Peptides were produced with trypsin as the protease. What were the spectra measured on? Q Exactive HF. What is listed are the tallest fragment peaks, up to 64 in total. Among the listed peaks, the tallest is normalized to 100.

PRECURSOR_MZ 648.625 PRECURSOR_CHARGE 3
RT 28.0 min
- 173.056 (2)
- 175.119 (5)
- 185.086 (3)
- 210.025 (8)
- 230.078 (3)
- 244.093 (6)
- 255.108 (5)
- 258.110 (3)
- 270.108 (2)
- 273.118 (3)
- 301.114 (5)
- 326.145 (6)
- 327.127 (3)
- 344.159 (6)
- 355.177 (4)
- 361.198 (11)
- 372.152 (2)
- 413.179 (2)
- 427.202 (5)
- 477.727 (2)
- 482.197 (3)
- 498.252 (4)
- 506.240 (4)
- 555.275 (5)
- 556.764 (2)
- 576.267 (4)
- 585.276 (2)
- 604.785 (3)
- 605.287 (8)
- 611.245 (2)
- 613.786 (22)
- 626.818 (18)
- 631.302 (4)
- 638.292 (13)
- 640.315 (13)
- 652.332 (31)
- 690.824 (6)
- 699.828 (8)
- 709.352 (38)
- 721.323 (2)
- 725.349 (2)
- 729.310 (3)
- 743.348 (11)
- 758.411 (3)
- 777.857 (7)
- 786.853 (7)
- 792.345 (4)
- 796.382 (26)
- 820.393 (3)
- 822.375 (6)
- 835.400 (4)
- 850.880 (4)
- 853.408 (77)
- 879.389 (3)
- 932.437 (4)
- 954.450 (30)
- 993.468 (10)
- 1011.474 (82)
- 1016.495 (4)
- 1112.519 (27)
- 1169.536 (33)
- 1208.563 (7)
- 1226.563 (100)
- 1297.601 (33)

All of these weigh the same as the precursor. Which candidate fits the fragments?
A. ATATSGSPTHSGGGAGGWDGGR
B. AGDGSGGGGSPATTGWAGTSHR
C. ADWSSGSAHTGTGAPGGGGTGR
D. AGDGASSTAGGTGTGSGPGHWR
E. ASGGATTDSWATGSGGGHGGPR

D
The matched b and y ions number 5 for A, 5 for B, 2 for C, 30 for D and 3 for E.

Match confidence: high
Explained peaks: internal GD (173.056) | y1 (175.119) | internal GDG (230.078) | b3 (244.093) | a4 (273.118) | b4 (301.114) | y6^2+ (355.177) | y2 (361.198) | b5 (372.152) | y8^2+ (427.202) | y9^2+ (477.727) | y3 (498.252) | y10^2+ (506.240) | y4 (555.275) | y11^2+ (556.764) | y12-H2O^2+ (576.267) | y12^2+ (585.276) | y13-H2O^2+ (604.785) | y13^2+ (613.786) | y5 (652.332) | y15-H2O^2+ (690.824) | y15^2+ (699.828) | y6 (709.352) | y16^2+ (743.348) | y17-H2O^2+ (777.857) | y17^2+ (786.853) | b20^2+ (792.345) | y7 (796.382) | y18^2+ (822.375) | y8-H2O (835.400) | y19^2+ (850.880) | y8 (853.408) | y9 (954.450) | y10-H2O (993.468) | y10 (1011.474) | y11 (1112.519) | y12 (1169.536) | y13-H2O (1208.563) | y13 (1226.563) | y14 (1297.601)